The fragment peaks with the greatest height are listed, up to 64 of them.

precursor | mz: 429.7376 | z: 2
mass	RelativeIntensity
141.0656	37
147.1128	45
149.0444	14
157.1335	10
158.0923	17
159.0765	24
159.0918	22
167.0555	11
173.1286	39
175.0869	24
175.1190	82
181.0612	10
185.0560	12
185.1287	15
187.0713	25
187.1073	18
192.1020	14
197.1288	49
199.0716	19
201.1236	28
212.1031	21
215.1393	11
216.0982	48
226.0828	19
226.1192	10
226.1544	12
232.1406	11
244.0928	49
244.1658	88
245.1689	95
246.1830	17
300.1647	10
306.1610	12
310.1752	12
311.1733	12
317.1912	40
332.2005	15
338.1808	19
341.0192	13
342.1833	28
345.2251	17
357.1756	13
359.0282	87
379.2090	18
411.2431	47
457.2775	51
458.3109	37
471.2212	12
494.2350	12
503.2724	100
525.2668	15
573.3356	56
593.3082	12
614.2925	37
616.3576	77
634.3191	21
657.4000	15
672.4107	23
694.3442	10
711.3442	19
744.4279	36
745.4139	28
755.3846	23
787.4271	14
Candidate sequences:
- ADVDLAVR (confidence 0.99)
Elemental formula: C36H63N11O13
Protein match: Aldehyde dehydrogenase X, mitochondrial (Aldh1b1, Q66HF8)
Residues: 76-83
Species: Rattus norvegicus
Order taken from the database: A6-V7
Identified fragments: 175.1190 = y1, 345.2251 = y3, 458.3109 = y4, 573.3356 = y5, 672.4107 = y6, 787.4271 = y7, 187.0713 = b2, 158.0923 = y1-NH3, 159.0765 = a2

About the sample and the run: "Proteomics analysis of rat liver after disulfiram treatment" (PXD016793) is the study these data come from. Organism: Rattus norvegicus. The sample: strain: Sprague-Dawley; material: liver; treatment: none (standard diet alone); dose: 0 mg/kg body weight; medium: standard diet; time: 12 weeks. enzyme=trypsin. Spectra from Q Exactive, fragmentation method HCD.